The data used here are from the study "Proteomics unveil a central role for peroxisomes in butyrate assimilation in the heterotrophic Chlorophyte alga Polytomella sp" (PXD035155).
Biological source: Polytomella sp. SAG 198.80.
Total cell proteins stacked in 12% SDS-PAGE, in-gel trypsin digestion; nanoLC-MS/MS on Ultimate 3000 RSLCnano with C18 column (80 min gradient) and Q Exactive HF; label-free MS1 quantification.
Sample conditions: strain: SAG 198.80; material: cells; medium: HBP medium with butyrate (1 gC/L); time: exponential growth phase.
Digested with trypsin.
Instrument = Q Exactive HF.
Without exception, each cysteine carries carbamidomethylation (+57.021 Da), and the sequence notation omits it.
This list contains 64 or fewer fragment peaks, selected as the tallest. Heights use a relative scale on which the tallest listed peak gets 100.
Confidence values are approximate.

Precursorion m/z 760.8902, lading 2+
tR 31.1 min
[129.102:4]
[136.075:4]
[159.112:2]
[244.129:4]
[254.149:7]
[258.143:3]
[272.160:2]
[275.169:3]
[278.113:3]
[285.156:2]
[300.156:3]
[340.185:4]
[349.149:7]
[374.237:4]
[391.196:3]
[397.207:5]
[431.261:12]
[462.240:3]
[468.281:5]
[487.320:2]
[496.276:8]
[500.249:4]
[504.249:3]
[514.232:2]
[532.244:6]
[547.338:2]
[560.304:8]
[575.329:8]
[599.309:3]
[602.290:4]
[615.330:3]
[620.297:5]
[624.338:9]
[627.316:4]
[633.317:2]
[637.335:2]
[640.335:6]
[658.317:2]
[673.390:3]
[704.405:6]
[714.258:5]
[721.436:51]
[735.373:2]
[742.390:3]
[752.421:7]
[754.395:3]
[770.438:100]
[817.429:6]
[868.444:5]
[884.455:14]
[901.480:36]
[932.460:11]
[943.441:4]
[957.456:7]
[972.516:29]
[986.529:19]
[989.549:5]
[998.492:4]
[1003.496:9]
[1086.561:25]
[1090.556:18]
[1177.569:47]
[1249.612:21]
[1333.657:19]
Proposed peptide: ASIYNAMPLEGVQK
Match confidence: very high, 99%
Formula: C67H109N17O21S
Share of listed intensity explained: 55%
Protein: Phosphoserine aminotransferase (PPAR00522_LOCUS22059, A0A7S0VRF6)
Protein positions: 366-379
Neutral mass: 1519.766 Da
Order taken from the database: A1-I3, Q13-K14
Fragment matches:
[129.102:4] = y1-H2O
[136.075:4] = immonium Y
[159.112:2] = unknown
[244.129:4] = unknown
[254.149:7] = b3-H2O
[258.143:3] = y2-NH3
[272.160:2] = b3
[275.169:3] = y2
[278.113:3] = int. YN
[285.156:2] = int. GVQ
[300.156:3] = int. LEG
[340.185:4] = int. PLE
[349.149:7] = int. YNA
[374.237:4] = y3
[391.196:3] = int. IYN
[397.207:5] = int. PLEG
[431.261:12] = y4
[462.240:3] = unknown
[468.281:5] = unknown
[487.320:2] = unknown
[496.276:8] = int. PLEGV
[500.249:4] = unknown
[504.249:3] = unknown
[514.232:2] = unknown
[532.244:6] = b5-NH3
[547.338:2] = unknown
[560.304:8] = y5
[575.329:8] = unknown
[599.309:3] = unknown
[602.290:4] = b6-H2O
[615.330:3] = unknown
[620.297:5] = b6
[624.338:9] = int. PLEGVQ
[627.316:4] = unknown
[633.317:2] = unknown
[637.335:2] = unknown
[640.335:6] = unknown
[658.317:2] = unknown
[673.390:3] = y6
[704.405:6] = unknown
[714.258:5] = unknown
[721.436:51] = unknown
[735.373:2] = unknown
[742.390:3] = unknown
[752.421:7] = y7-H2O
[754.395:3] = unknown
[770.438:100] = y7
[817.429:6] = unknown
[868.444:5] = unknown
[884.455:14] = y8-NH3
[901.480:36] = y8
[932.460:11] = unknown
[943.441:4] = unknown
[957.456:7] = unknown
[972.516:29] = y9
[986.529:19] = unknown
[989.549:5] = unknown
[998.492:4] = unknown
[1003.496:9] = unknown
[1086.561:25] = y10
[1090.556:18] = unknown
[1177.569:47] = unknown
[1249.612:21] = y11
[1333.657:19] = unknown